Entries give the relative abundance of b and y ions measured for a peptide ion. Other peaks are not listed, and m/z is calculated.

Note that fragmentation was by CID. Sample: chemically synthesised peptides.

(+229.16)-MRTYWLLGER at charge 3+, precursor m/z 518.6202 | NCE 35
175.1190; 140 <y1> / 237.6372; 10 <y4(2+)> / 259.1595; 70 <b2(2+)>
304.1616; 10 <y2> / 309.6834; 30 <b3(2+)> / 361.1830; 180 <y3>
387.2189; 10 <y6(2+)> / 391.2151; 30 <b4(2+)> / 468.7505; 10 <y7(2+)>
474.2671; 300 <y4> / 484.2547; 160 <b5(2+)> / 540.7968; 260 <b6(2+)>
587.3511; 210 <y5> / 597.3250; 280 <y9(2+)> / 618.3595; 20 <b3>
625.8495; 340 <b8(2+)> / 690.3708; 999 <b9(2+)> / 773.4304; 90 <y6>
781.4228; 10 <b4> / 936.4938; 40 <y7> / 967.5021; 20 <b5>
1037.5415; 30 <y8> / 1080.5862; 30 <b6>

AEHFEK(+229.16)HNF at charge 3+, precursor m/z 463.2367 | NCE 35
166.0863; 95 <y1> / 201.0870; 95 <b2> / 280.1292; 143 <y2>
338.1459; 190 <b3> / 387.7266; 119 <y4(2+)> / 417.1881; 71 <y3>
452.2479; 476 <y5(2+)> / 485.2143; 48 <b4> / 486.2610; 238 <b6(2+)>
525.7822; 476 <y6(2+)> / 554.7905; 595 <b7(2+)> / 594.3116; 999 <y7(2+)>
611.8120; 95 <b8(2+)> / 614.2569; 48 <b5>

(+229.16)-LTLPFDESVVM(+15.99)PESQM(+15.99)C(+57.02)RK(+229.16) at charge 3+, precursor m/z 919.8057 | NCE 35
444.3019; 333 <b2> / 557.3860; 999 <b3> / 640.8181; 333 <y8(2+)>
1101.0155; 999 <y16(2+)> / 1208.0814; 333 <y18(2+)>

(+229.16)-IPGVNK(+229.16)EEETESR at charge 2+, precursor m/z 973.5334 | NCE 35
343.2543; 150 <b1> / 492.2412; 50 <y4> / 596.3969; 10 <b4>
621.2839; 50 <y5> / 675.8386; 20 <y9(2+)> / 725.3727; 20 <y10(2+)>
727.9164; 10 <b9(2+)> / 750.3264; 70 <y6> / 778.4402; 10 <b10(2+)>
802.4099; 999 <y12(2+)> / 842.9615; 90 <b11(2+)> / 879.3690; 30 <y7>
886.4775; 30 <b12(2+)> / 1067.6978; 10 <b6> / 1196.7404; 50 <b7>
1236.6270; 20 <y8> / 1325.7830; 50 <b8> / 1350.6698; 30 <y9>
1449.7383; 20 <y10> / 1454.8256; 40 <b9> / 1506.7598; 20 <y11>
1603.8125; 559 <y12> / 1684.9158; 60 <b11> / 1771.9479; 20 <b12>

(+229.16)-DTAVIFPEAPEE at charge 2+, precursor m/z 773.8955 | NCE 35
374.1558; 250 <y3> / 445.1929; 50 <y4> / 616.3503; 80 <b4>
671.2883; 889 <y6> / 729.4344; 360 <b5> / 818.3567; 320 <y7>
876.5028; 999 <b6> / 931.4407; 70 <y8> / 1102.5981; 60 <b8>
1173.6353; 420 <b9>

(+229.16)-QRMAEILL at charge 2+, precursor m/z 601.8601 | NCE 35
245.1860; 30 <y2> / 358.2288; 40 <b1> / 423.2493; 420 <y7(2+)>
479.7707; 430 <b6(2+)> / 487.3126; 10 <y4> / 514.3299; 60 <b2>
536.3127; 999 <b7(2+)> / 558.3497; 50 <y5> / 716.4075; 10 <b4>
845.4501; 90 <b5> / 958.5342; 140 <b6> / 1071.6182; 20 <b7>

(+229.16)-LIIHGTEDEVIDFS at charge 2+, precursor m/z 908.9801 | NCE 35
343.2543; 20 <b1> / 456.3383; 20 <b2> / 497.3002; 20 <b7(2+)>
554.8137; 70 <b8(2+)> / 569.4224; 40 <b3> / 580.2977; 20 <y5>
619.3349; 300 <b9(2+)> / 624.7726; 30 <y11(2+)> / 668.8691; 450 <b10(2+)>
681.3146; 60 <y12(2+)> / 706.4813; 90 <b4> / 709.3403; 60 <y6>
725.4112; 220 <b11(2+)> / 737.8566; 50 <y13(2+)> / 763.5027; 80 <b5>
782.9246; 999 <b12(2+)> / 824.3672; 50 <y7> / 856.4589; 859 <b13(2+)>
864.5505; 50 <b6> / 993.5930; 30 <b7> / 1054.4575; 10 <y9>
1108.6200; 40 <b8> / 1111.4790; 10 <y10> / 1237.6626; 20 <b9>
1248.5378; 30 <y11> / 1336.7310; 40 <b10>

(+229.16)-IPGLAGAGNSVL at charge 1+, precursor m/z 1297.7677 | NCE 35
497.3285; 20 <b3> / 610.4125; 70 <b4> / 617.3253; 20 <y7>
681.4497; 100 <b5> / 688.3624; 20 <y8> / 738.4711; 40 <b6>
809.5082; 80 <b7> / 866.5297; 30 <b8> / 955.5208; 999 <y11>
980.5726; 90 <b9> / 1067.6046; 160 <b10> / 1166.6731; 360 <b11>

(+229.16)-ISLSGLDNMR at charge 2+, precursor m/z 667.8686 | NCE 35
306.1594; 60 <y2> / 343.2543; 250 <b1> / 420.2024; 839 <y3>
430.2863; 150 <b2> / 453.2291; 20 <y8(2+)> / 496.7451; 50 <y9(2+)>
535.2293; 40 <y4> / 543.3704; 170 <b3> / 630.4024; 240 <b4>
648.3134; 60 <y5> / 687.4238; 160 <b5> / 705.3348; 170 <y6>
792.3669; 230 <y7> / 800.5079; 140 <b6> / 905.4509; 140 <y8>
915.5349; 999 <b7> / 992.4830; 559 <y9> / 1029.5778; 180 <b8>
1160.6183; 110 <b9>

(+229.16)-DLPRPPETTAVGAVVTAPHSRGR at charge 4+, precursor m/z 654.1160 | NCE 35
232.1404; 10 <y2> / 306.6699; 20 <y5(2+)> / 327.5177; 30 <y9(3+)>
345.1971; 200 <b1> / 355.1963; 80 <y6(2+)> / 356.2212; 100 <b4(2+)>
390.7148; 40 <y7(2+)> / 441.2386; 40 <y8(2+)> / 453.2740; 10 <b6(2+)>
458.2812; 170 <b2> / 459.9285; 20 <y14(3+)> / 475.2736; 30 <y4>
490.7729; 30 <y9(2+)> / 517.7952; 190 <b7(2+)> / 540.3071; 20 <y10(2+)>
555.3340; 20 <b3> / 568.3191; 50 <b8(2+)> / 570.3078; 10 <y17(3+)>
575.8256; 40 <y11(2+)> / 602.6588; 60 <y18(3+)> / 604.3364; 270 <y12(2+)>
612.3325; 80 <y5> / 618.8429; 519 <b9(2+)> / 635.0096; 350 <y19(3+)>
687.0434; 30 <y20(3+)> / 689.3891; 70 <y14(2+)> / 703.8957; 60 <b11(2+)>
709.3853; 190 <y6> / 711.4351; 80 <b4> / 713.7302; 40 <b19(3+)>
719.3943; 150 <y21(3+)> / 732.4064; 240 <b12(2+)> / 739.9130; 40 <y15(2+)>
742.7408; 50 <b20(3+)> / 757.0890; 769 <y22(3+)> / 767.9250; 999 <b13(2+)>
780.4224; 90 <y7> / 790.4368; 290 <y16(2+)> / 794.7745; 120 <b21(3+)>
808.4879; 40 <b5> / 813.7817; 170 <b22(3+)> / 817.4592; 549 <b14(2+)>
854.9581; 30 <y17(2+)> / 866.9934; 120 <b15(2+)> / 881.4700; 70 <y8>
903.4845; 130 <y18(2+)> / 917.5172; 20 <b16(2+)> / 952.0109; 300 <y19(2+)>
953.0358; 130 <b17(2+)> / 980.5385; 20 <y9> / 1078.5878; 10 <y21(2+)>
1150.6439; 30 <y11>

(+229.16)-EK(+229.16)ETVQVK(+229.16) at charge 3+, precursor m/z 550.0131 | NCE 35
302.2050; 10 <y3(2+)> / 351.7392; 10 <y4(2+)> / 358.7390; 130 <b2(2+)>
359.2128; 160 <b1> / 376.2757; 629 <y1> / 402.2631; 40 <y5(2+)>
423.2603; 559 <b3(2+)> / 466.7843; 30 <y6(2+)> / 473.7841; 869 <b4(2+)>
475.3441; 500 <y2> / 523.3184; 819 <b5(2+)> / 587.3476; 999 <b6(2+)>
603.4027; 579 <y3> / 636.8818; 440 <b7(2+)> / 645.4133; 529 <y7(2+)>
702.4711; 270 <y4> / 716.4707; 10 <b2> / 803.5188; 240 <y5>
845.5133; 50 <b3> / 932.5614; 50 <y6> / 946.5610; 80 <b4>
1045.6294; 100 <b5> / 1173.6880; 60 <b6> / 1272.7563; 10 <b7>

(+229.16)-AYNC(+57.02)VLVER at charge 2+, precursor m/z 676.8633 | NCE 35
301.2073; 330 <b1> / 304.1616; 60 <y2> / 403.2299; 80 <y3>
464.2707; 260 <b2> / 516.3140; 150 <y4> / 526.7633; 10 <y8(2+)>
578.3136; 240 <b3> / 615.3824; 140 <y5> / 738.3442; 529 <b4>
775.4131; 220 <y6> / 837.4127; 889 <b5> / 889.4560; 380 <y7>
950.4967; 999 <b6> / 1049.5651; 519 <b7> / 1052.5193; 659 <y8>
1178.6077; 689 <b8>

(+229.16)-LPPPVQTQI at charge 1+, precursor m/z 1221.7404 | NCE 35
685.3879; 30 <y6> / 733.4810; 10 <b5> / 782.4407; 90 <y7>
861.5396; 60 <b6> / 879.4935; 999 <y8> / 962.5872; 20 <b7>
1090.6458; 110 <b8>